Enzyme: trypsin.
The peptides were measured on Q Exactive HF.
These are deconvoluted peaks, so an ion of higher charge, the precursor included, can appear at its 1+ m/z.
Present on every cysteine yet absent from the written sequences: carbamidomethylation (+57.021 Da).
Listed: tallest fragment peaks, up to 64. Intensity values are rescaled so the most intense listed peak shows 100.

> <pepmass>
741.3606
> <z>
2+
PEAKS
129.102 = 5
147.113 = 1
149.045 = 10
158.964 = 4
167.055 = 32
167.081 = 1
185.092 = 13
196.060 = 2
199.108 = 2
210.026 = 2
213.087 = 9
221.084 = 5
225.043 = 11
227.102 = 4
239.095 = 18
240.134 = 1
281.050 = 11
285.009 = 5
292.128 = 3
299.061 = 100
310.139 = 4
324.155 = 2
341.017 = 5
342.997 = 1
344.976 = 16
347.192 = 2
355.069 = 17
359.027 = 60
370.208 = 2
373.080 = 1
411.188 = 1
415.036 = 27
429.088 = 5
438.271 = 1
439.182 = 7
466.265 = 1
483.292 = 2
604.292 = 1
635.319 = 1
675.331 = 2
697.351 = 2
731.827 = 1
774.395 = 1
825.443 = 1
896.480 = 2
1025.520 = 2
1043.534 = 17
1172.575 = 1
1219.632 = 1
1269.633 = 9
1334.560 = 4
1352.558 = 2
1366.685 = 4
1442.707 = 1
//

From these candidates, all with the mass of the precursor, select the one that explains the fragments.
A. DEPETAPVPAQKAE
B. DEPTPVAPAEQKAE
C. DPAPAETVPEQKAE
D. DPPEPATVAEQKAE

DPPEPATVAEQKAE, listed as D.

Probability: 99%
Fragment assignments: 347.192 (y3); 604.292 (y5); 675.331 (y6); 774.395 (y7); 1043.534 (y10); 1172.575 (y11); 1269.633 (y12); 635.319 (y12++); 1366.685 (y13); 213.087 (b2); 310.139 (b3); 439.182 (b4); 1025.520 (y10-H2O); 292.128 (b3-H2O); 185.092 (a2); 411.188 (a4)